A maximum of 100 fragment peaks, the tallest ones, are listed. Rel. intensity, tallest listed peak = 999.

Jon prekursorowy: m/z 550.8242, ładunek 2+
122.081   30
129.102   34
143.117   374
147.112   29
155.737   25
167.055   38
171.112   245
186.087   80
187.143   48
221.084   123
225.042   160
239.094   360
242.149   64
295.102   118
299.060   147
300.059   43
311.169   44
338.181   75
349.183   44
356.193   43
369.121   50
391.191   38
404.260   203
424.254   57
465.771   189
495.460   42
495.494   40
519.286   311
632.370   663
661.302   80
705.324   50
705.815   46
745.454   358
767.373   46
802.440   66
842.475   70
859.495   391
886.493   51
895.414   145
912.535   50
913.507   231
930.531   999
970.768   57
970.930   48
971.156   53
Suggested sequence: AVANLLDRTK
Estimated probability: 99%
Mods: none | Elemental formula: C47H85N15O15 | Mass error: -1.0 ppm | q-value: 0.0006 | Protein: Uncharacterized protein (SS50377_15511, V6LUM9) | Position in protein: 568-577 | Species: Spironucleus salmonicida
Peak assignments:
129.10	y1-H2O
143.12	a2
147.11	y1
171.11	b2
186.09	int. AN
242.15	b3
338.18	b4-H2O
356.19	b4
404.26	y3
465.77	y8²⁺
519.29	y4
632.37	y5
745.45	y6
842.48	y7-NH3
859.50	y7
913.51	y8-NH3
930.53	y8

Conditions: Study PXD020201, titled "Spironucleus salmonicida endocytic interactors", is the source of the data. Sample from Spironucleus salmonicida. The study looks at the endocytic system of Giardia lamblia and related metamonads, including clathrin heavy chain (CHC) and light chain across lineages. For Spironucleus salmonicida, HA-tagged CHC interactors were identified by native (non-cross-linked) co-immunoprecipitation, with co-IPs from non-transgenic wild-type parasites as controls. Conditions of this sample: extract: native anti-HA co-immunoprecipitation eluate. Digestion was done with trypsin. Acquired on Orbitrap Fusion Lumos.